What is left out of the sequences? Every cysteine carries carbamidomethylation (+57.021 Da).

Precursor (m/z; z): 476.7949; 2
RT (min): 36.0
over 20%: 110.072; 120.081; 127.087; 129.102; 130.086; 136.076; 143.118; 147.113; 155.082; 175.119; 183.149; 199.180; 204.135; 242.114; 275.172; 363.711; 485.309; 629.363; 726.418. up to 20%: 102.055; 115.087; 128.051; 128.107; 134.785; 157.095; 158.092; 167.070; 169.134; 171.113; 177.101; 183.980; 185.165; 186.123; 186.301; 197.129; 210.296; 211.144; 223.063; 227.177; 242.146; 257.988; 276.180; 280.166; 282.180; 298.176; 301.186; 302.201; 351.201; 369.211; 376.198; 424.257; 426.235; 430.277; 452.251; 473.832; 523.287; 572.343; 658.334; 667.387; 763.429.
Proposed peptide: ILPGSPLAGK (confident)
PTMs: none; Elemental formula: C44H77N11O12; Theoretical neutral mass: 951.5753 Da; Share of listed intensity explained: 53%; Bonds covered: 7 of 9; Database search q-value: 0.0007; Protein: Uncharacterized protein (PTTT1_LOCUS55612, A0A8J9THA9); Protein positions: 277-286; Precursor neutral mass: 951.575 Da
Peak labels: 199.180 -> a2, 129.102 -> y1-H2O, 363.711 -> y8^2, 629.363 -> y7, 485.309 -> y5, 726.418 -> y8, 242.114 -> int. PGS, 275.172 -> y3, 204.135 -> y2, 147.113 -> y1, 130.086 -> y1-NH3, 227.177 -> b2, 572.343 -> y6, 523.287 -> int. PGSPLA, 186.123 -> y2-H2O, 369.211 -> int. SPLA, 282.180 -> int. PLA, 298.176 -> int. SPL, 452.251 -> int. PGSPL, 280.166 -> int. SPL-H2O

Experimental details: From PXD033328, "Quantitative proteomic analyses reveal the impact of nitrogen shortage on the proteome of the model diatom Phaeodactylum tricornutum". The sample originates from Phaeodactylum tricornutum. Experimental condition: strain: Pt1 CCMP2561; material: cells; time: 7 days. Proteins were cut into peptides with trypsin. Acquired on Q Exactive HF with HCD.